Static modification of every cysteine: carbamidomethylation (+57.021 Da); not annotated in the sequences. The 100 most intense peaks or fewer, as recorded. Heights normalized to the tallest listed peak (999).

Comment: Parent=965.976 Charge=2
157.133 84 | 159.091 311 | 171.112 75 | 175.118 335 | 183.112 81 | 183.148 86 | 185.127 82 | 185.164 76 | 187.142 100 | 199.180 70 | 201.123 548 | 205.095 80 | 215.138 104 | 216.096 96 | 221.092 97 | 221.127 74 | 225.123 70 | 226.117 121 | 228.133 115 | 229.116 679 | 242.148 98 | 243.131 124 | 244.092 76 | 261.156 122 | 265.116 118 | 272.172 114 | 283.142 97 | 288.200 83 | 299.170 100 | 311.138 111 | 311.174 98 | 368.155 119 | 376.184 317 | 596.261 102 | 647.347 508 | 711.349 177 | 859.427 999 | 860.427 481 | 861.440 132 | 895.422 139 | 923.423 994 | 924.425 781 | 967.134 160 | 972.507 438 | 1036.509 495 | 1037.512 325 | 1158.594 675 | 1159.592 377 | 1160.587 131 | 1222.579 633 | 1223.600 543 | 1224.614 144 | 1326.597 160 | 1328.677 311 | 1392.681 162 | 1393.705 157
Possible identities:
1) DLFYGLWIPDLFM[Oxidation]ER, probability 99%
PTMs: oxidation on M13 | Monoisotopic mass: 1929.9335 Da | Explained intensity: 65% | Neutral mass: 1929.937 Da | Order taken from the database: D1-L2, P9-D10, L11-E14
What each peak is: 159.091 -> immonium W, 171.112 -> internal GL, 175.118 -> y1, 201.123 -> a2, 221.092 -> internal YG, 229.116 -> b2, 261.156 -> internal LF, 283.142 -> internal FY-CO, 311.138 -> internal FY, 368.155 -> internal FYG, 376.184 -> b3, 596.261 -> b5, 647.347 -> y5-CH4SO, 711.349 -> y5, 859.427 -> y7-CH4SO, 860.427 -> y7-CH4SO 13C, 895.422 -> b7, 923.423 -> y7, 924.425 -> y7 13C, 972.507 -> y8-CH4SO, 1036.509 -> y8, 1037.512 -> y8 13C, 1222.579 -> y9, 1392.681 -> y11

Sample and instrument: The proteins had been digested by trypsin. The experiment used Q Exactive as its mass spectrometer.